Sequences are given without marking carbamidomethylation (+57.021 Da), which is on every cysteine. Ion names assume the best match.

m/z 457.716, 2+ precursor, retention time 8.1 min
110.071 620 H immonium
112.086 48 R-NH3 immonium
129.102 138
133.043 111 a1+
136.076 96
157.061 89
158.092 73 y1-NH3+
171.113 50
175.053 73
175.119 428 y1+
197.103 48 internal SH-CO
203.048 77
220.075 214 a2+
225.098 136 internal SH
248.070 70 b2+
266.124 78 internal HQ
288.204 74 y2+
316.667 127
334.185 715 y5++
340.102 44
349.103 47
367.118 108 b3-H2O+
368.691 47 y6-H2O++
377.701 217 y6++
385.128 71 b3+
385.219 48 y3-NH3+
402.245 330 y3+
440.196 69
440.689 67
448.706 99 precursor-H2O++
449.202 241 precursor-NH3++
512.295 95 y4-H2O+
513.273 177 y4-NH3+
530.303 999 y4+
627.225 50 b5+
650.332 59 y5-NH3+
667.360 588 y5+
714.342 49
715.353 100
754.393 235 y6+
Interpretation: CSHQNLR
Match probability: 0.99
PTMs: only the fixed ones
Calculated mass: 913.4188 Da
Bond coverage: 6 of 6
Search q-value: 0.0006
From protein: Alpha-2-macroglobulin like 1 (A2ML1, F1MB32)
Protein positions: 695-701
Observed mass: 913.417 Da
Termini: one end was not made by the enzyme

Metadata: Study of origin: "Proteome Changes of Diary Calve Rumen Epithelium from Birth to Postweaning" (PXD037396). The sample was taken from Bos taurus. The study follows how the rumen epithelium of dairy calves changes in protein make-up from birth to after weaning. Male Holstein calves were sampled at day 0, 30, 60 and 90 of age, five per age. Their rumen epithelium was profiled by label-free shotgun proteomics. Proteolysis: trypsin. How were the spectra acquired? On Q Exactive HF, using HCD.